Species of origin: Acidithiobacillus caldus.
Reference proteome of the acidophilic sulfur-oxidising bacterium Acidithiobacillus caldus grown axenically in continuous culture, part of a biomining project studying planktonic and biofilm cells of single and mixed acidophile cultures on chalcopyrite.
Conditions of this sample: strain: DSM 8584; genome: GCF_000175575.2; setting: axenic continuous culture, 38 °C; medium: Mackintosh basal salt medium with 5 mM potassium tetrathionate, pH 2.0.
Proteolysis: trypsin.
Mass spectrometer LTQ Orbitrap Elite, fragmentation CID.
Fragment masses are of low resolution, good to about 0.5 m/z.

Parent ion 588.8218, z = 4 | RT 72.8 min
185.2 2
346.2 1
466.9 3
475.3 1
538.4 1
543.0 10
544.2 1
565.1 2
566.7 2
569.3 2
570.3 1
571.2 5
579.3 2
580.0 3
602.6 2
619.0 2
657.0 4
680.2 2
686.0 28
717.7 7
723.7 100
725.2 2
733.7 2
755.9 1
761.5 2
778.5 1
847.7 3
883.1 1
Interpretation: ALLSYLHSSHQDLLDALEAKK (high)
Precursor error: +4.1 ppm | Share of listed intensity explained: 75% | Cleavages seen: 5 of 20 | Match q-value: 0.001 | Neutral mass: 2351.258 Da | Order not shown by the fragments: Y5-D15, A16-K21
Peak assignments: y5-NH3 at 571.2; y17^3+ at 657.0; y18^3+ at 686.0; y19^3+ at 723.7; y20^3+ at 761.5; b15^2+ at 847.7